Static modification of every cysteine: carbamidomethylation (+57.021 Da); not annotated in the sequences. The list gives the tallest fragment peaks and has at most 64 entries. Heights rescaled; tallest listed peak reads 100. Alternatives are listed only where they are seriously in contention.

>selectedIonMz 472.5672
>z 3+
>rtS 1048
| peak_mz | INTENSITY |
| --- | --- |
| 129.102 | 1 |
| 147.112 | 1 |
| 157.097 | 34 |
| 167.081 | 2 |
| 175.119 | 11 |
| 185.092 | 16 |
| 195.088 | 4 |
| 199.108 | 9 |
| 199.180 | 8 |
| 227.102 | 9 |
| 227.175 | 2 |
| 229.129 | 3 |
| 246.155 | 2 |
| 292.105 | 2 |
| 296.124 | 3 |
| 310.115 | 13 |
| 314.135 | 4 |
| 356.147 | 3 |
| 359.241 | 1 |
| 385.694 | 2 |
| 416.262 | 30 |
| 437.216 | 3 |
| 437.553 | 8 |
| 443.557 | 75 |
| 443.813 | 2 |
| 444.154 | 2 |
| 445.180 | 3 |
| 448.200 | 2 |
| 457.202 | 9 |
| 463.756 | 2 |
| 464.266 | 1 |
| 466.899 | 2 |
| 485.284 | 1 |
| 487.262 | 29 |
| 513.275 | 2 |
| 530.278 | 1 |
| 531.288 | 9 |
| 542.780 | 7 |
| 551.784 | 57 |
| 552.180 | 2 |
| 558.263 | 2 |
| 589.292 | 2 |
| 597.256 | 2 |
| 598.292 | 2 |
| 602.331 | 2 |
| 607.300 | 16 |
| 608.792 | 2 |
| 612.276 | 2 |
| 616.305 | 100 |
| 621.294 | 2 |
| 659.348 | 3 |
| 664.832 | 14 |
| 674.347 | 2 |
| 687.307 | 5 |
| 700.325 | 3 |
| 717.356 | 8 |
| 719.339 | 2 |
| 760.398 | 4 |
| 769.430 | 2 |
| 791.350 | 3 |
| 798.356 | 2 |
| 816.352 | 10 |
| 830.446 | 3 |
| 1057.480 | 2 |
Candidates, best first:
1. SPEEGRTGAN[Deamidated]GIAR (99%)
Modified residues: deamidation on N10; Elemental formula: C56H94N20O23; Monoisotopic mass: 1414.6801 Da; Precursor mass error: -0.2 ppm; Share of listed intensity explained: 78%; Cleavages seen: 12 of 13; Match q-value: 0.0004; Taxon: Dicentrarchus labrax
Peak assignments: 157.097 = a2, 167.081 = b2-H2O, 175.119 = y1, 185.092 = b2, 199.108 = int. PE-CO, 227.102 = int. PE, 229.129 = y2-NH3, 246.155 = y2, 296.124 = b3-H2O, 314.135 = b3, 356.147 = int. PEE, 359.241 = y3, 416.262 = y4, 443.557 = y13+++, 487.262 = y10++, 531.288 = y5, 542.780 = y11-H2O++, 551.784 = y11++, 602.331 = y6, 607.300 = y12-H2O++, 616.305 = y12++, 621.294 = b13++, 659.348 = y7, 664.832 = y13++, 760.398 = y8

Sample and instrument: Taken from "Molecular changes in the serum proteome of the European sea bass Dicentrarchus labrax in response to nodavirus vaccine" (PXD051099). Sample source (organism): Dicentrarchus labrax. Conditions of this sample: material: blood serum. The digestion used trypsin. Instrument used: Orbitrap Exploris 480.